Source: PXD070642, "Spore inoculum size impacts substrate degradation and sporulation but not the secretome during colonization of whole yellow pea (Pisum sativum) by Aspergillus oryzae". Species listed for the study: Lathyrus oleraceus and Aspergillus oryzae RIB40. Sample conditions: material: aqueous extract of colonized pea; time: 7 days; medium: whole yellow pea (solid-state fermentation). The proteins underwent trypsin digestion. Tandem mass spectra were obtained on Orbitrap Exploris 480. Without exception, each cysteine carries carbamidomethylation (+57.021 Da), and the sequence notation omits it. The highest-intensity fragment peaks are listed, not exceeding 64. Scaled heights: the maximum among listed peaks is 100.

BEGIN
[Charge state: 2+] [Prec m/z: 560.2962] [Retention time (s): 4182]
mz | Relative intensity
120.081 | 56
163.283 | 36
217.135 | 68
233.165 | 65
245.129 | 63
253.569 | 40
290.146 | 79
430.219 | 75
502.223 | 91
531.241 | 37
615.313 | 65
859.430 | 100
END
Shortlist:
1) FIPFLPDDR: 0.99
Elemental formula: C54H78N12O14 | Theoretical neutral mass: 1118.5760 Da | Error: +1.6 ppm | Intensity explained: 85% | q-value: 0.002 | Protein match: DNA, SC010 (AO090010000181, Q2TXE2) | Protein positions: 45-53 | Precursor neutral mass: 1118.578 Da | Termini: one end was not made by the enzyme
Peaks accounted for: y2 290.146, y4 502.223, y5 615.313, y7 859.430, y7^2 430.219, a2 233.165, internal PF-CO 217.135, internal PF 245.129, immonium F 120.081